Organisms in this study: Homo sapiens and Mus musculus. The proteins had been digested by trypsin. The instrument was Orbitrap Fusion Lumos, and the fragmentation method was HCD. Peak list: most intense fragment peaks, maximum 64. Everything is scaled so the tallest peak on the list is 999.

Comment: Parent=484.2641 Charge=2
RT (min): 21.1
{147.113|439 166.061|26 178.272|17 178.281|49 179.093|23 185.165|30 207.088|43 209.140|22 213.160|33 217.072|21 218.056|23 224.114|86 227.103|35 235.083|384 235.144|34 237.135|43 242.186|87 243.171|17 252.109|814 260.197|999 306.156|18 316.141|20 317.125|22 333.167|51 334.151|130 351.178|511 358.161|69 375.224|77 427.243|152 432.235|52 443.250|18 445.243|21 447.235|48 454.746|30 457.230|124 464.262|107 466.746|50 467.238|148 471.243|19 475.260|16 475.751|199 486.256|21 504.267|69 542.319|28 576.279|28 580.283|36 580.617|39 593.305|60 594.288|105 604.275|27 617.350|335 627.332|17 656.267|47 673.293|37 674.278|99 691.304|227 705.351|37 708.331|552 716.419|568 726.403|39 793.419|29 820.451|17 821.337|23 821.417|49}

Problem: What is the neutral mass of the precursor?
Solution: From (m/z − 1.00728) × 2 we get 966.514 Da.

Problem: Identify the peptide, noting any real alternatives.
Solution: NHVIEDIK, 99%

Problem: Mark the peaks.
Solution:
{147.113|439 [y1] 166.061|26 [n/a] 178.272|17 [n/a] 178.281|49 [n/a] 179.093|23 [n/a] 185.165|30 [int. VI-CO] 207.088|43 [n/a] 209.140|22 [int. HV-CO] 213.160|33 [int. VI] 217.072|21 [n/a] 218.056|23 [n/a] 224.114|86 [a2] 227.103|35 [n/a] 235.083|384 [b2-NH3] 235.144|34 [n/a] 237.135|43 [int. HV] 242.186|87 [y2-H2O] 243.171|17 [y2-NH3] 252.109|814 [b2] 260.197|999 [y2] 306.156|18 [n/a] 316.141|20 [n/a] 317.125|22 [n/a] 333.167|51 [b3-H2O] 334.151|130 [b3-NH3] 351.178|511 [b3] 358.161|69 [int. IED] 375.224|77 [y3] 427.243|152 [y7++] 432.235|52 [n/a] 443.250|18 [n/a] 445.243|21 [n/a] 447.235|48 [b4-NH3] 454.746|30 [n/a] 457.230|124 [int. VIED] 464.262|107 [b4] 466.746|50 [n/a] 467.238|148 [n/a] 471.243|19 [int. IEDI] 475.260|16 [parent-H2O++] 475.751|199 [parent-NH3++] 486.256|21 [y4-H2O] 504.267|69 [y4] 542.319|28 [n/a] 576.279|28 [b5-NH3] 580.283|36 [n/a] 580.617|39 [n/a] 593.305|60 [b5] 594.288|105 [n/a] 604.275|27 [n/a] 617.350|335 [y5] 627.332|17 [n/a] 656.267|47 [n/a] 673.293|37 [n/a] 674.278|99 [n/a] 691.304|227 [b6-NH3] 705.351|37 [n/a] 708.331|552 [b6] 716.419|568 [y6] 726.403|39 [n/a] 793.419|29 [a7] 820.451|17 [n/a] 821.337|23 [n/a] 821.417|49 [b7]}

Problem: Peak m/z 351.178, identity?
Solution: That's b3 at m/z 351.178, in other words the first 3 residues (NHV), charge 1+.